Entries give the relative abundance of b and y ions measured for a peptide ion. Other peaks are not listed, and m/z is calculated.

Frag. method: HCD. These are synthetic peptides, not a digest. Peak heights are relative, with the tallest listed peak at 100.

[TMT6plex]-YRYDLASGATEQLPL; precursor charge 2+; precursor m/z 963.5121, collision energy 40
132.102 ... 1% <y1>
229.155 ... 100% <y2>
342.239 ... 2% <y3>
393.234 ... 8% <b1>
549.335 ... 6% <b2>
549.793 ... 12% <b7++>
578.303 ... 34% <b8++>
613.822 ... 33% <b9++>
664.346 ... 22% <b10++>
712.398 ... 4% <b3>
728.867 ... 24% <b11++>
792.896 ... 12% <b12++>
827.425 ... 36% <b4>
940.509 ... 7% <b5>
1011.546 ... 6% <b6>
1098.578 ... 4% <b7>
1099.599 ... 2% <y11>
1155.600 ... 9% <b8>
1226.637 ... 7% <b9>
1327.684 ... 3% <b10>
1456.727 ... 14% <b11>
1584.786 ... 3% <b12>

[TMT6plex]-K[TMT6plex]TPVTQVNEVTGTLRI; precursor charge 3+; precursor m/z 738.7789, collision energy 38
132.102 ... 2% <y1>
288.203 ... 5% <y2>
294.218 ... 11% <b1++>
344.742 ... 29% <b2++>
393.268 ... 3% <b3++>
401.287 ... 3% <y3>
442.802 ... 49% <b4++>
493.326 ... 42% <b5++>
502.335 ... 10% <y4>
557.355 ... 100% <b6++>
559.356 ... 13% <y5>
587.428 ... 13% <b1>
606.889 ... 38% <b7++>
660.404 ... 32% <y6>
663.911 ... 34% <b8++>
688.476 ... 11% <b2>
728.432 ... 37% <b9++>
759.472 ... 24% <y7>
777.966 ... 8% <b10++>
814.454 ... 2% <y15++>
828.490 ... 3% <b11++>
857.001 ... 2% <b12++>
884.597 ... 6% <b4>
888.515 ... 13% <y8>
964.067 ... 1% <b14++>
985.645 ... 6% <b5>
1002.558 ... 37% <y9>
1101.626 ... 17% <y10>
1113.703 ... 6% <b6>
1229.685 ... 7% <y11>
1330.733 ... 11% <y12>
1429.801 ... 1% <y13>
1526.854 ... 6% <y14>
1627.901 ... 2% <y15>

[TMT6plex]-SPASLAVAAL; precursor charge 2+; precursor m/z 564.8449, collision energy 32
132.102 ... 9% <y1>
203.139 ... 13% <y2>
274.176 ... 3% <y3>
317.202 ... 3% <b1>
373.245 ... 1% <y4>
414.255 ... 2% <b2>
444.282 ... 1% <y5>
485.292 ... 3% <b3>
572.324 ... 17% <b4>
685.408 ... 27% <b5>
756.445 ... 100% <b6>
855.514 ... 19% <b7>
926.551 ... 11% <b8>
997.588 ... 2% <b9>

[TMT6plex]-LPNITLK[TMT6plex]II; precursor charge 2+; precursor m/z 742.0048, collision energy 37
343.254 ... 100% <b1>
440.307 ... 3% <b2>
554.350 ... 7% <b3>
570.881 ... 4% <y8++>
602.444 ... 18% <y3>
619.915 ... 28% <b7++>
667.434 ... 8% <b4>
676.458 ... 16% <b8++>
715.528 ... 12% <y4>
768.482 ... 8% <b5>
816.576 ... 17% <y5>
881.566 ... 5% <b6>
929.660 ... 5% <y6>
1043.703 ... 4% <y7>
1140.755 ... 62% <y8>

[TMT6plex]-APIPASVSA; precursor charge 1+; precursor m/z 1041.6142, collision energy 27
301.207 ... 26% <b1>
398.260 ... 6% <b2>
511.344 ... 100% <b3>
531.277 ... 41% <y6>
608.397 ... 2% <b4>
644.361 ... 1% <y7>
679.434 ... 17% <b5>
741.414 ... 34% <y8>
766.466 ... 16% <b6>
865.534 ... 30% <b7>
952.567 ... 11% <b8>

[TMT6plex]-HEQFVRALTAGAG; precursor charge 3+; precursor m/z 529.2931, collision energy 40
147.076 ... 43% <y2>
184.118 ... 1% <b1++>
204.098 ... 7% <y3>
248.639 ... 3% <b2++>
312.669 ... 18% <b3++>
367.229 ... 32% <b1>
386.203 ... 14% <b4++>
435.737 ... 3% <b5++>
496.272 ... 24% <b2>
513.788 ... 31% <b6++>
549.306 ... 27% <b7++>
605.848 ... 49% <b8++>
624.330 ... 13% <b3>
656.372 ... 81% <b9++>
691.891 ... 42% <b10++>
716.405 ... 5% <y8>
720.401 ... 100% <b11++>
771.399 ... 7% <b4>
815.473 ... 3% <y9>
870.467 ... 8% <b5>
962.542 ... 2% <y10>

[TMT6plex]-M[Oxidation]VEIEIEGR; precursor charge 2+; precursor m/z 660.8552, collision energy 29
175.119 ... 16% <y1>
232.140 ... 100% <y2>
377.206 ... 20% <b1>
474.267 ... 43% <y4>
476.274 ... 4% <b2>
603.310 ... 4% <y5>
605.317 ... 18% <b3>
716.394 ... 24% <y6>
718.401 ... 13% <b4>
845.436 ... 16% <y7>
847.443 ... 37% <b5>
944.505 ... 28% <y8>
960.527 ... 16% <b6>
1089.570 ... 53% <b7>

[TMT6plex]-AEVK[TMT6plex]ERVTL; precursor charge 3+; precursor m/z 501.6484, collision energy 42
132.102 ... 25% <y1>
233.150 ... 36% <y2>
301.207 ... 36% <b1>
430.250 ... 83% <b2>
443.792 ... 100% <b4++>
488.319 ... 28% <y4>
508.313 ... 69% <b5++>
529.318 ... 23% <b3>
537.348 ... 14% <y7++>
586.364 ... 22% <b6++>
601.869 ... 7% <y8++>
617.362 ... 96% <y5>
1015.619 ... 4% <b5>

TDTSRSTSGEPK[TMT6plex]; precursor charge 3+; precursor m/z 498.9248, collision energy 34
217.082 ... 15% <b2>
237.168 ... 62% <y2++>
376.276 ... 48% <y1>
473.328 ... 100% <y2>
545.806 ... 1% <y8++>
561.263 ... 2% <b5>
589.322 ... 5% <y9++>
639.846 ... 26% <y10++>
648.295 ... 2% <b6>
659.393 ... 2% <y4>
697.360 ... 6% <y11++>
749.342 ... 3% <b7>
836.374 ... 2% <b8>
893.396 ... 16% <b9>
1022.439 ... 11% <b10>

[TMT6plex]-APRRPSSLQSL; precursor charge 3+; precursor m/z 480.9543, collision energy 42
132.102 ... 95% <y1>
219.134 ... 61% <y2>
277.684 ... 7% <b3++>
301.207 ... 39% <b1>
355.735 ... 20% <b4++>
447.777 ... 11% <b6++>
460.277 ... 4% <y4>
491.293 ... 45% <b7++>
547.835 ... 100% <b8++>
554.361 ... 5% <b3>
611.865 ... 32% <b9++>
655.381 ... 5% <b10++>

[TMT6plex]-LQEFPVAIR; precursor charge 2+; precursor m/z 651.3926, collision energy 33
175.119 ... 100% <y1>
288.203 ... 13% <y2>
343.254 ... 61% <b1>
359.240 ... 8% <y3>
471.313 ... 24% <b2>
555.361 ... 23% <y5>
600.355 ... 62% <b3>
702.430 ... 50% <y6>
747.424 ... 64% <b4>
831.472 ... 16% <y7>
943.545 ... 27% <b6>
959.531 ... 39% <y8>
1014.582 ... 38% <b7>
1127.666 ... 20% <b8>

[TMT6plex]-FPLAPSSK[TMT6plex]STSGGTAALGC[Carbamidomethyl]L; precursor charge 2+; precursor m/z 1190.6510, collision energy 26
292.133 ... 3% <y2>
377.239 ... 81% <b1>
462.238 ... 4% <y4>
533.275 ... 5% <y5>
587.375 ... 24% <b3>
658.413 ... 62% <b4>
737.937 ... 4% <b10++>
842.497 ... 4% <b6>
861.948 ... 13% <y16++>
888.998 ... 11% <b14++>
897.467 ... 5% <y17++>
924.517 ... 35% <b15++>
960.036 ... 56% <b16++>
1002.535 ... 74% <y19++>
1016.578 ... 100% <b17++>
1045.088 ... 31% <b18++>
1094.515 ... 4% <y12>
1125.104 ... 43% <b19++>
1286.787 ... 6% <b8>
1722.889 ... 21% <y16>
1793.927 ... 5% <y17>

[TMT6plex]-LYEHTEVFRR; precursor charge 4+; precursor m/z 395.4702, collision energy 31
175.119 ... 36% <y1>
289.182 ... 20% <y4++>
315.507 ... 22% <y7+++>
331.220 ... 1% <y2>
343.254 ... 62% <b1>
353.703 ... 17% <y5++>
386.713 ... 28% <b4++>
404.227 ... 100% <y6++>
412.876 ... 1% <y9+++>
437.237 ... 4% <b5++>
468.921 ... 8% <b9+++>
472.757 ... 43% <y7++>
501.758 ... 5% <b6++>
506.318 ... 58% <b2>
537.278 ... 11% <y8++>
551.293 ... 1% <b7++>
577.357 ... 3% <y4>
618.810 ... 12% <y9++>
635.360 ... 64% <b3>
706.399 ... 2% <y5>
772.419 ... 2% <b4>
807.447 ... 2% <y6>

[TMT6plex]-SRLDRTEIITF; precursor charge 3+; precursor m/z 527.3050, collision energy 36
166.086 ... 38% <y1>
237.155 ... 5% <b2++>
267.134 ... 26% <y2>
351.211 ... 10% <b4++>
429.261 ... 31% <b5++>
473.303 ... 2% <b2>
479.785 ... 4% <b6++>
544.307 ... 100% <b7++>
600.849 ... 59% <b8++>
657.391 ... 23% <b9++>
701.414 ... 8% <b4>
707.914 ... 6% <b10++>
879.493 ... 4% <y7>
1107.604 ... 1% <y9>
1200.690 ... 1% <b8>